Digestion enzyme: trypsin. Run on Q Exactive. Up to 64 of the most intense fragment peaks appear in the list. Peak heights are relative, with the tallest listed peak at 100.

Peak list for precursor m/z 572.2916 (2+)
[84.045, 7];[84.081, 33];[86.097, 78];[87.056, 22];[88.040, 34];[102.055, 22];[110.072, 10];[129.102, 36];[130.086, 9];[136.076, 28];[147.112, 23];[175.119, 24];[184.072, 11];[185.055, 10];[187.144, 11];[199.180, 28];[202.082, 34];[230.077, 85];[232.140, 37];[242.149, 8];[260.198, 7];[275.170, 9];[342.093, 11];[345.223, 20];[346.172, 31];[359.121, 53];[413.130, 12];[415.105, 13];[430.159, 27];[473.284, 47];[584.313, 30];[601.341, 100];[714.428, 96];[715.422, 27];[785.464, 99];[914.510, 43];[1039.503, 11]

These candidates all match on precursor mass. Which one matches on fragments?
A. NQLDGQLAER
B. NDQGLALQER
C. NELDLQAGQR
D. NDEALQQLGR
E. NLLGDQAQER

Option D: NDEALQQLGR. Matched b and y ions by option: 1 for A, 3 for B, 1 for C, 11 for D and 1 for E.

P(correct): 99%
Peaks accounted for:
84.045 imm E-H2O
86.097 imm L/I
87.056 a1
88.040 imm D
102.055 imm E
175.119 y1
202.082 a2
230.077 b2
232.140 y2
242.149 internal LQ
342.093 b3-NH3
345.223 y3
359.121 b3
413.130 b4-NH3
430.159 b4
473.284 y4
584.313 y5-NH3
601.341 y5
714.428 y6
785.464 y7
914.510 y8